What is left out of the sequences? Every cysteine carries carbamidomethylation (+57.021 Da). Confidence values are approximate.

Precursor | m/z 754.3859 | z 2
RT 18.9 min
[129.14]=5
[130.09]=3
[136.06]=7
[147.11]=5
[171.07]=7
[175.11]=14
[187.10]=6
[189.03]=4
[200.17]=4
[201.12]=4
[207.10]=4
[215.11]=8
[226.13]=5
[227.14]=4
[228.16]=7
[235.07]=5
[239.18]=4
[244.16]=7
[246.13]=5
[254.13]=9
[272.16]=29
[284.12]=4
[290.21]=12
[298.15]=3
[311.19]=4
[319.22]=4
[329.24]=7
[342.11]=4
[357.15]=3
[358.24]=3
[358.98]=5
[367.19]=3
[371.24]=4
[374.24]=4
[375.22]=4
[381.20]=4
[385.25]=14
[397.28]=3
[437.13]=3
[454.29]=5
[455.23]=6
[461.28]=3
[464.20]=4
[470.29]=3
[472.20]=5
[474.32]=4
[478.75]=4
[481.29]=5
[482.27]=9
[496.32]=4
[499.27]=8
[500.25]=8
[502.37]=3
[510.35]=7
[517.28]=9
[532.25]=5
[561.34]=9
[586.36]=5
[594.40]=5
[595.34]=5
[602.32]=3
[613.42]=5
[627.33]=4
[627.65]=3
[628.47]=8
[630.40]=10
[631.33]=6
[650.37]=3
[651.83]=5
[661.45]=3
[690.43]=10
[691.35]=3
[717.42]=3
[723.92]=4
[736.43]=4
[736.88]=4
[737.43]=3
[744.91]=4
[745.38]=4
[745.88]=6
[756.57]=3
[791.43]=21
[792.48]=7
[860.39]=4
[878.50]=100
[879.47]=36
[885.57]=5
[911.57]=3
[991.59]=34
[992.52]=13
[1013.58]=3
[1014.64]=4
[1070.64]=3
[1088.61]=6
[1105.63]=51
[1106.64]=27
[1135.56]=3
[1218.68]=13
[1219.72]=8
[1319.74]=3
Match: STTLNISTETAVDR - 0.99
Formula: C61H106N18O26; Monoisotopic mass: 1506.7526 Da; Error: +3.1 ppm; Explained intensity: 57%; Cleavages seen: 8 of 13; Protein: AAA family ATPase, CDC48 subfamily (Nmar_1223, A9A5W4); Residues: 159-172; Protein's organism: Nitrosopumilus maritimus; Measured neutral mass: 1506.757 Da; Residues the ladder does not order: S1-T2, T3-L4, T10-D13
Marked peaks: 878.50 (y8), 1105.63 (y10), 879.47 (y8+i), 991.59 (y9), 272.16 (b3-H2O or y2-H2O), 1106.64 (y10+i), 791.43 (y7), 175.11 (y1), 385.25 (b4-H2O), 1218.68 (y11 or b12), 992.52 (y9+i), 290.21 (y2 or b3), 690.43 (y6), 630.40 (b6), 517.28 (b5), 561.34 (y5), 499.27 (b5-H2O), 792.48 (y7+i), 171.07 (b2-H2O), 1088.61 (y10-NH3), 613.42 (b6-NH3), 860.39 (y8-H2O), 371.24 (y3-H2O), 717.42 (b7), 602.32 (a6), 1319.74 (y12), 691.35 (y6+i)

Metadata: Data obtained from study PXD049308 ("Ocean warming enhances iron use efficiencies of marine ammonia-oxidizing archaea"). Source organism: Nitrosopumilus maritimus SCM1. Recorded for this sample: strain: SCM1; material: whole cells; medium: trace metal clean medium with 1 mM ammonia. Digestion protease: trypsin. Measurements were performed with Orbitrap Fusion as the instrument. Fragment tolerance: 0.5 m/z.